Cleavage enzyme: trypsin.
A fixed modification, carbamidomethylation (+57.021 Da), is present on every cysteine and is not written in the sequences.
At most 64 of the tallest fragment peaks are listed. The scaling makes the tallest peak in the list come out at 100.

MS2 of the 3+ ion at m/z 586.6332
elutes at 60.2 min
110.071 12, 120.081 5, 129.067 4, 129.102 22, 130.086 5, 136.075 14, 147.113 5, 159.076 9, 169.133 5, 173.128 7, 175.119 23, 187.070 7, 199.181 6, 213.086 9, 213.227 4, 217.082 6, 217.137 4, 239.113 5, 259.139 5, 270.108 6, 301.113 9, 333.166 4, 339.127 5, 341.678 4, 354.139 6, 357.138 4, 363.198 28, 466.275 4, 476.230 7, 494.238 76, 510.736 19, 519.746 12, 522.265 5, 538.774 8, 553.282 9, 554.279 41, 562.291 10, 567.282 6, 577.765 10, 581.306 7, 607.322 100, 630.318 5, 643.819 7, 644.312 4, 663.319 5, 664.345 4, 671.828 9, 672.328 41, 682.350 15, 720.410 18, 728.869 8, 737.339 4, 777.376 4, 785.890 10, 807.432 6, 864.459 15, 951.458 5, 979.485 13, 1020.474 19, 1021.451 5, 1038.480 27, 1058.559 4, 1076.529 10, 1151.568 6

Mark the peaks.
175.119 y1
363.198 y3
494.238 y4
607.322 y5
720.410 y6
807.432 y7
864.459 y8
979.485 y9
1076.529 y10
538.774 y10 2+
466.275 b4
581.306 b5
682.350 b6
341.678 b6 2+
951.458 b9
476.230 b9 2+
1038.480 b10
519.746 b10 2+
1151.568 b11
259.139 y2-NH3
239.113 y4-NH3 2+
664.345 b6-H2O
333.166 b6-NH3 2+
1020.474 b10-H2O
1021.451 b10-NH3
510.736 b10-H2O 2+
567.282 b11-H2O 2+
213.086 PD internal
217.082 DT internal
270.108 PDG internal
354.139 THD internal
357.138 PDGS internal
110.071 immonium H

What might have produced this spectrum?
KVTHDTPDGSILMSTR
Confidence in the match: very high, 99%
Runners-up: n/a